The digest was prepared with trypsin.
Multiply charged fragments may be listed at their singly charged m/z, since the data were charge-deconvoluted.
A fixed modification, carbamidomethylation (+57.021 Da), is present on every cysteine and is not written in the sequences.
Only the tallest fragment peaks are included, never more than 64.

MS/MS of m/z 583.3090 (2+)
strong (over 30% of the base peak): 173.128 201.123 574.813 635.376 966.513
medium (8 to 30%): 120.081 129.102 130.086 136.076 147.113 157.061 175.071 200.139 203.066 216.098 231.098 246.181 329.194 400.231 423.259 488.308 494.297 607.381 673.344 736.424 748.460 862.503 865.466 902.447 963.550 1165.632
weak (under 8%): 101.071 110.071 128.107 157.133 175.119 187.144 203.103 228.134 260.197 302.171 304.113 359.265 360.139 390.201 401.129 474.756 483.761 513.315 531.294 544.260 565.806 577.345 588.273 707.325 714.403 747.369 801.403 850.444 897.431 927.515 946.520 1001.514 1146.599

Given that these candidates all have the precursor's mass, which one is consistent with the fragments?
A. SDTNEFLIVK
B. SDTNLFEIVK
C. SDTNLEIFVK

B (SDTNLFEIVK).

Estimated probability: 0.99
Labelled peaks: y5 = 635.38 | y1 = 147.11 | y6 = 748.46 | b2 = 203.07 | y7 = 862.50 | y8 = 963.55 | y1-H2O = 129.10 | a2 = 175.07 | y2 = 246.18 | y4 = 488.31 | y1-NH3 = 130.09 | imm F = 120.08 | internal LFE = 390.20 | y3 = 359.27 | b3 = 304.11 | y8-NH3 = 946.52 | b4-NH3 = 401.13